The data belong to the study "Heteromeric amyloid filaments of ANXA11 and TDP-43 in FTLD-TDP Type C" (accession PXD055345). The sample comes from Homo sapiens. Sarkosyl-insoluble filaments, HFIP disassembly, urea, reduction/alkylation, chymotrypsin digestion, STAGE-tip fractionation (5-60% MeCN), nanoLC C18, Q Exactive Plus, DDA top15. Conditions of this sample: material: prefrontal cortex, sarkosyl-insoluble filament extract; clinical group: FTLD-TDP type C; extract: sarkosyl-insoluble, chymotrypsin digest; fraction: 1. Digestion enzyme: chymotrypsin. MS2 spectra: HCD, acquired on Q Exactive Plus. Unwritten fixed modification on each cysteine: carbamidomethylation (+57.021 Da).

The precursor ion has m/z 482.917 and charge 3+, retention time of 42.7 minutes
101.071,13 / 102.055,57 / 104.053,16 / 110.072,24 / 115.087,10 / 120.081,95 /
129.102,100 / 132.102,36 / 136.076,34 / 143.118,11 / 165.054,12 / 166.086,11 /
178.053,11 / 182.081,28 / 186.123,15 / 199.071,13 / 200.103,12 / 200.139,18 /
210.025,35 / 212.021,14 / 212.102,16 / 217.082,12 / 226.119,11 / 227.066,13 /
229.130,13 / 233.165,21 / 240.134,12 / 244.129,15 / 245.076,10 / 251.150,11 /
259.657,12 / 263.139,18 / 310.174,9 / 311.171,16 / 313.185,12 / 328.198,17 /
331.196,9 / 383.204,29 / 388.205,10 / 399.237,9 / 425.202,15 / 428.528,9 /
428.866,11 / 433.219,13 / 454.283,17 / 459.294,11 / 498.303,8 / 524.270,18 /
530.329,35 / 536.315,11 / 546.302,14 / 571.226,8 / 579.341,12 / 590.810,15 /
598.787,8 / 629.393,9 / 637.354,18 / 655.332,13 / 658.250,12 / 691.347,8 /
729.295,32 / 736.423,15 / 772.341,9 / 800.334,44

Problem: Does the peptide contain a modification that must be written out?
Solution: No, nothing to report.

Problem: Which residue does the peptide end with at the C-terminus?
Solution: Leucine or isoleucine, written L/I.

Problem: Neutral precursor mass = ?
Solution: 1445.729 Da. Working: subtract the proton mass 1.00728 from the m/z, then multiply by 3.

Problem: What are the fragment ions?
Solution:
- 132.10: y1 +L
- 331.20: y3 +QA
- 459.29: y4 +K
- 530.33: y5 +A
- 629.39: y6 +V
- 536.32: y11^2
- 245.08: b2 +ED
- 313.19: y3-H2O
- 227.07: b2-H2O
- 571.23: b5-H2O
- 729.30: b7-H2O
- 800.33: b8-H2O
- 102.06: a1
- 217.08: a2
- 328.20: int. AKQ
- 399.24: int. AKQA
- 101.07: immonium Q
- 104.05: immonium M

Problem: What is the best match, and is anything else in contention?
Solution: EDMGRSAAVAKQAL (prob. 0.99)

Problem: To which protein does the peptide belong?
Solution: Aconitate hydratase, mitochondrial (ACO2, Q99798), residues 391 to 404.